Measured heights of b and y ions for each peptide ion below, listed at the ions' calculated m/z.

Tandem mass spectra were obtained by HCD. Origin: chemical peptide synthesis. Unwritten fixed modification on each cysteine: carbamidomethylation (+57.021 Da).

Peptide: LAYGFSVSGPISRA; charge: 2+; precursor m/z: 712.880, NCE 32
185.128   22 b2 / 246.156   3 y2 / 333.188   9 y3 / 344.193   1 y7++ / 348.192   3 b3
405.213   7 b4 / 543.325   15 y5 / 552.282   1 b5 / 600.346   42 y6 / 668.356   2 b13++
687.378   100 y7 / 786.447   38 y8 / 873.479   92 y9 / 1020.547   28 y10 / 1077.569   58 y11
1240.632   23 y12 / 1311.669   5 y13

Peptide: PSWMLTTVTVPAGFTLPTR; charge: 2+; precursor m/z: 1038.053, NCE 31
175.119   3 y1 / 185.092   8 b2 / 371.171   40 b3 / 373.219   11 y3 / 486.303   3 y4
502.212   28 b4 / 615.296   19 b5 / 716.344   11 b6 / 791.441   3 y7 / 817.391   5 b7
862.478   2 y8 / 916.460   2 b8 / 959.531   100 y9 / 1017.507   2 b9 / 1058.599   22 y10
1159.647   70 y11 / 1258.715   27 y12 / 1359.763   27 y13 / 1460.811   34 y14 / 1573.895   10 y15
1704.935   3 y16

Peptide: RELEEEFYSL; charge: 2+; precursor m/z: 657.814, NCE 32
132.102   20 y1 / 219.134   57 y2 / 286.151   2 b2 / 382.197   4 y3 / 393.685   2 b6++
399.235   3 b3 / 528.278   10 b4 / 592.267   2 b9++ / 657.320   19 b5 / 658.308   5 y5
786.363   90 b6 / 787.351   18 y6 / 916.393   3 y7 / 933.431   100 b7 / 1096.495   45 b8
1183.527   8 b9

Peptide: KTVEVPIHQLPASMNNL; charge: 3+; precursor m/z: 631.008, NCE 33
132.102   35 y1 / 230.150   14 b2 / 246.145   26 y2 / 327.695   1 b6++ / 329.218   7 b3
360.188   5 y3 / 452.766   26 b8++ / 458.261   12 b4 / 516.795   95 b9++ / 557.329   45 b5
573.338   100 b10++ / 621.864   12 b11++ / 654.382   2 b6 / 657.382   42 b12++ / 700.898   38 b13++
717.382   2 y13++ / 746.350   2 y7 / 766.419   8 b14++ / 767.466   15 b7 / 823.440   11 b15++
880.462   2 b16++ / 881.961   2 y16++ / 904.525   17 b8 / 1032.584   11 b9 / 1145.668   29 b10

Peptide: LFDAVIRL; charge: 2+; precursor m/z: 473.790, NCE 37
261.160   7 b2 / 288.203   12 y2 / 376.187   7 b3 / 401.287   14 y3 / 447.224   1 b4
500.355   15 y4 / 571.393   64 y5 / 686.420   100 y6 / 815.477   1 b7 / 833.488   32 y7

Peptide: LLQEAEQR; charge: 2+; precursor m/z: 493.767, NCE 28
175.119   6 y1 / 227.175   28 b2 / 252.132   4 y4++ / 303.178   13 y2 / 355.234   10 b3
380.683   29 y6++ / 432.220   15 y3 / 437.225   12 y7++ / 503.257   33 y4 / 632.300   60 y5
760.358   100 y6 / 873.442   12 y7